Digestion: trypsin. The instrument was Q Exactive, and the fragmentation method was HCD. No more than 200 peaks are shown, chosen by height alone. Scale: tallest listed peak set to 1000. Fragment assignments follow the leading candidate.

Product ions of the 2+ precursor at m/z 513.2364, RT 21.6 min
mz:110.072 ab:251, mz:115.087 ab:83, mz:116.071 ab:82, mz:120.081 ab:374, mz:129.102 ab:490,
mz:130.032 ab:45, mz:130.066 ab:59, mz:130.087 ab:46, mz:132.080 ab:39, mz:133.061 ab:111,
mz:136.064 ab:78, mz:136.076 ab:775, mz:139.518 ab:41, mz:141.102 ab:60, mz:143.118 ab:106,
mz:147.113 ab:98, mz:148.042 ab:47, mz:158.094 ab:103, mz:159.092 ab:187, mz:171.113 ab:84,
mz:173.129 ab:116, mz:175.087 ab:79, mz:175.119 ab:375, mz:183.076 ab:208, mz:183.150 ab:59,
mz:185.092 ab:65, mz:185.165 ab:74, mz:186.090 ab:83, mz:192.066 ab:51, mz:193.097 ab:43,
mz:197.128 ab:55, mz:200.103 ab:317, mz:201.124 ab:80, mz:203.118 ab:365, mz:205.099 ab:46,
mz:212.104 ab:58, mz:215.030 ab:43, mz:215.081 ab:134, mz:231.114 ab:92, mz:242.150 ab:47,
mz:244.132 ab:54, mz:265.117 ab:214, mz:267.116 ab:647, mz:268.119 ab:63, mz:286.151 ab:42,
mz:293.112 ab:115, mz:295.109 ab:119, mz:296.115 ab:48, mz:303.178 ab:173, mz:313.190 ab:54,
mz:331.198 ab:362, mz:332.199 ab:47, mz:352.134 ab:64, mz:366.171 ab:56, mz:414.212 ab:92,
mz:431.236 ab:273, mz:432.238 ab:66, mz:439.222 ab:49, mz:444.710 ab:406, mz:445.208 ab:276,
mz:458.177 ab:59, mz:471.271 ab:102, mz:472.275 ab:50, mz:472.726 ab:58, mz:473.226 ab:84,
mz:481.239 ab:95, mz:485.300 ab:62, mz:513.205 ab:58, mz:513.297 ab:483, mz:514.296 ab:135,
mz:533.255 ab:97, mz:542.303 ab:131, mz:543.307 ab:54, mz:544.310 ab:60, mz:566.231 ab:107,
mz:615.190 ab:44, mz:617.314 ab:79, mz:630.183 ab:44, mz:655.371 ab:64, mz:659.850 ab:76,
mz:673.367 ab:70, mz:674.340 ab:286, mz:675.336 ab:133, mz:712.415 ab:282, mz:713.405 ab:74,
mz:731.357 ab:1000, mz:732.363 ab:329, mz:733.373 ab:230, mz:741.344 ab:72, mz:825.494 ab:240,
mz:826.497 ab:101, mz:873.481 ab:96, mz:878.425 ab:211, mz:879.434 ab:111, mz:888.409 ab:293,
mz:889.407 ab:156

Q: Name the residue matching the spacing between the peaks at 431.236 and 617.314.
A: They sit 186.078 apart, and that matches tryptophan (W) (residue mass 186.079).

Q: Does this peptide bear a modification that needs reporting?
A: Yep: oxidation on M1.

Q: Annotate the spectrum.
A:
- y1, 175.12
- y2, 303.18
- y3, 431.24
- y4, 617.31
- y5, 674.34
- y6, 731.36
- y7, 878.43
- b2, 295.11
- b3, 352.13
- y1-NH3, 158.09
- y2-NH3, 286.15
- y3-NH3, 414.21
- b2-CH4SO, 231.11
- a2, 267.12
- imm F, 120.08
- imm W, 159.09
- a2 iso1, 268.12
- b2 iso1, 296.12
- y3 iso1, 432.24
- y6 iso1, 732.36
- y7 iso1, 879.43

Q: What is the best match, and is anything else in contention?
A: M[Oxidation]FGGWQQR - 99%

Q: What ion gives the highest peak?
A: m/z 731.357 is due to y6, that is, the last 6 residues (GGWQQR), charge 1+.

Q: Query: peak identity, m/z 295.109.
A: m/z 295.109 is identified as b2, representing the first 2 residues (MF), charge 1+.

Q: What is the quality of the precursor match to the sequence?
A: The expected m/z is 513.2347, making the error +3.3 ppm.

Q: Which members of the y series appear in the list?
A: y1, y2, y3, y4, y5, y6 and y7.